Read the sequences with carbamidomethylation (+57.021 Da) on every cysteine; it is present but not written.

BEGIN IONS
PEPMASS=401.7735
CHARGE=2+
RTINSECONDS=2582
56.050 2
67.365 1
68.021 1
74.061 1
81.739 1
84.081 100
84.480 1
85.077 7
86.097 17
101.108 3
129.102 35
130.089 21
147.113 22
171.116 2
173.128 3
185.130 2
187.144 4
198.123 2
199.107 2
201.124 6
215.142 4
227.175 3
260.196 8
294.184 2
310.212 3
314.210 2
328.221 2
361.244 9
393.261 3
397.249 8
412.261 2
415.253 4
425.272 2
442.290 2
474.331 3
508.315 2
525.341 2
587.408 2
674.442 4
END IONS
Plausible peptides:
#1 KSLITIK: 99%
Elemental formula: C37H71N9O10 | Error: +0.1 ppm | Bonds covered: 6 of 6 | Source protein: Large ribosomal subunit protein uL3 (rplC, Q97SV5) | Residues: 195-201 | Measured neutral mass: 801.532 Da
Labelled peaks: 74.061 -> imm(T), 84.081 -> imm(K-17), 86.097 -> imm(L/I), 101.108 -> a1, 129.102 -> y1-18, 147.113 -> y1, 198.123 -> b2-18, 199.107 -> b2-17, 260.196 -> y2, 310.212 -> int LIT-18, 328.221 -> int LIT, 361.244 -> y3, 393.261 -> precursor-17(2+), 415.253 -> int SLIT, 425.272 -> b4-17, 474.331 -> y4, 525.341 -> b5-18, 587.408 -> y5, 674.442 -> y6

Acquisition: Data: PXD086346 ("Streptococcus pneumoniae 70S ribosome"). Source species: Streptococcus pneumoniae TIGR4. The sample: strain: TIGR4; material: purified 70S ribosome; extract: in-gel trypsin digest, three gel slices. The digestion used trypsin. Data were collected on Q Exactive HF.